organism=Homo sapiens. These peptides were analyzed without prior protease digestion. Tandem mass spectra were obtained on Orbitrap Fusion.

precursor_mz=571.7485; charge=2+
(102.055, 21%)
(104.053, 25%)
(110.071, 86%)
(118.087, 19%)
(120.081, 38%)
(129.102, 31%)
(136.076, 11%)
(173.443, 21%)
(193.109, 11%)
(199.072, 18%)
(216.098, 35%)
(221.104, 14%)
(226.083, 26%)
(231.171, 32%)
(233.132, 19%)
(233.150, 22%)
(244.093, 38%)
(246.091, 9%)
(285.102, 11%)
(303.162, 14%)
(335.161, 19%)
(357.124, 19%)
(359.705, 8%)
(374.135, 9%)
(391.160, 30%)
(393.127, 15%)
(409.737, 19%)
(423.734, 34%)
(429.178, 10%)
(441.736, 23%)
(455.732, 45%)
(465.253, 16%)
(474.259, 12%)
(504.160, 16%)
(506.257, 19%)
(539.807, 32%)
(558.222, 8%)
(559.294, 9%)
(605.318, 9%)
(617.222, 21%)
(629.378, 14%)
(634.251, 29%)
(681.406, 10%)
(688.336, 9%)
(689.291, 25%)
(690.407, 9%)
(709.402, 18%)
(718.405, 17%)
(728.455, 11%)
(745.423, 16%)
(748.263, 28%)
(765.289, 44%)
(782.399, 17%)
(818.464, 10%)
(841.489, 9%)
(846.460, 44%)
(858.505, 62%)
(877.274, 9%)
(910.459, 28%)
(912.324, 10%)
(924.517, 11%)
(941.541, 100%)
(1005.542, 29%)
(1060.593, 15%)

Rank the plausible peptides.
* NEFEGGMM[Oxidation]LV, 98%

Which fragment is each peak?
y1 (118.087); y2 (231.171); b2 (244.093); b3 (391.160); b6 (634.251); b7 (765.289); b8 (912.324); y6-CH4SO (559.294); y7-CH4SO (688.336); b2-H2O (226.083); b3-NH3 (374.135); b6-NH3 (617.222); b7-NH3 (748.263); a2 (216.098); internal GGM (246.091); internal GGMM[Oxidation] (393.127); Imm-E (102.055); Imm-M (104.053); Imm-F (120.081)
Likely also present: HM[Oxidation]IRDIQTL, 2+, precursor 571.80. Ions: y2 (233.150); b2 (285.102); y6 (745.423); b6 (782.399); y7 (858.505); b7 (910.459); y8 (1005.542)